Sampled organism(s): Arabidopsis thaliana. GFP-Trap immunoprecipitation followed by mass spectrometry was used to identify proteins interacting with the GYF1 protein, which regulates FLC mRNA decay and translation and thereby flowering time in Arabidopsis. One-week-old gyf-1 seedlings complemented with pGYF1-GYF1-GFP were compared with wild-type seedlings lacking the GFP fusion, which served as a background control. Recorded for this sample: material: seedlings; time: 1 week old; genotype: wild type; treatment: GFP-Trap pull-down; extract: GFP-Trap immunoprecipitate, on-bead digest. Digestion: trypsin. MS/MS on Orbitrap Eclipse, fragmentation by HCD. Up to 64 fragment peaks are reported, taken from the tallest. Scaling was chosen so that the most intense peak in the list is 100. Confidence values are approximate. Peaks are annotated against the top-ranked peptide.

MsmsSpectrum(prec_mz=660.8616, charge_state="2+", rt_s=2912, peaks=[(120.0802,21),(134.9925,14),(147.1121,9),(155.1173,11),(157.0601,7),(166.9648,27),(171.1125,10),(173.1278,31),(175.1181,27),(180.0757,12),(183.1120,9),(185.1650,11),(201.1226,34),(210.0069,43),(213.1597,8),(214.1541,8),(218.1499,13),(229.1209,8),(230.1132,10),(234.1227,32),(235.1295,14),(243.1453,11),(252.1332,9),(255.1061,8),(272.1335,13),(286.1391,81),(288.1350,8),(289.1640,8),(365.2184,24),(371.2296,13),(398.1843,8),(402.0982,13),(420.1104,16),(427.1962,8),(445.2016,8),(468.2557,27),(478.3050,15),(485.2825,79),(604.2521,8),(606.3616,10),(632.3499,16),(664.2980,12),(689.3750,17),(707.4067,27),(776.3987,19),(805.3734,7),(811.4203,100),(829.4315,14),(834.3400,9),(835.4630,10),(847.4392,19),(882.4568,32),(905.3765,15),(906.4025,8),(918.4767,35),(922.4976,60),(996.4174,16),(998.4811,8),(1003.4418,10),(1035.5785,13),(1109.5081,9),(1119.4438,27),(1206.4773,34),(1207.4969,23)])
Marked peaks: 147.1121 -> y1, 218.1499 -> y2, 365.2184 -> y3, 478.3050 -> y4, 606.3616 -> y5, 707.4067 -> y6, 835.4630 -> y7, 922.4976 -> y8, 1035.5785 -> y9, 171.1125 -> b2, 286.1391 -> b3, 201.1226 -> y2-NH3, 445.2016 -> internal-SQTQ, 120.0802 -> immonium F
Putative IDs: {"LGDLSQTQIFAK": 0.99}
Monoisotopic mass: 1319.7085 Da
Bond coverage: 10 of 11
Observed mass: 1319.709 Da